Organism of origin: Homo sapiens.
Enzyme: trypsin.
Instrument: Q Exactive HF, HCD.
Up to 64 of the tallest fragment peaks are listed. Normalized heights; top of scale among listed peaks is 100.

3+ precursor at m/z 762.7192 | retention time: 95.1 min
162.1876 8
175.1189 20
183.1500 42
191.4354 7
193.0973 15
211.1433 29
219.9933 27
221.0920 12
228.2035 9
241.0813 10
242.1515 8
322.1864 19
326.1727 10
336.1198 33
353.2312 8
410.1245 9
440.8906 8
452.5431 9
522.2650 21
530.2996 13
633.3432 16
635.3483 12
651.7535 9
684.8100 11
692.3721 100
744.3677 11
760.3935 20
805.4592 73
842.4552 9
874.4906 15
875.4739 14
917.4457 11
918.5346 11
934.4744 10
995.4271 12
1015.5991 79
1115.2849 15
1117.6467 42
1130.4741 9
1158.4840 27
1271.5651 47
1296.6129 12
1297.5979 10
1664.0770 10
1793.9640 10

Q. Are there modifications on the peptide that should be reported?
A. No.

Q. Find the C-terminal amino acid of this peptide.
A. Arginine (R).

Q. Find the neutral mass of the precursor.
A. Take the m/z, subtract 1.00728, multiply what remains by 3, and you get 2285.136 Da.

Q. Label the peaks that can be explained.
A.
- y1, 175.1189
- int. LP-CO, 183.1500
- int. LP, 211.1433
- int. GLA, 242.1515
- y2, 322.1864
- y4, 522.2650
- y5, 635.3483
- b12 2+, 684.8100
- y6, 692.3721
- y7, 805.4592
- y8, 918.5346
- b9, 995.4271
- y9, 1015.5991
- b10, 1158.4840
- b11, 1271.5651

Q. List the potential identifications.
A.
#1 ANDNSLNHEYLPILGLAEFR 99%

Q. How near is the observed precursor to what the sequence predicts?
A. The mass error is -3.6 ppm, as the calculated m/z is 762.7220.

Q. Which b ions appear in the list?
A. b9, b10, b11 and b12.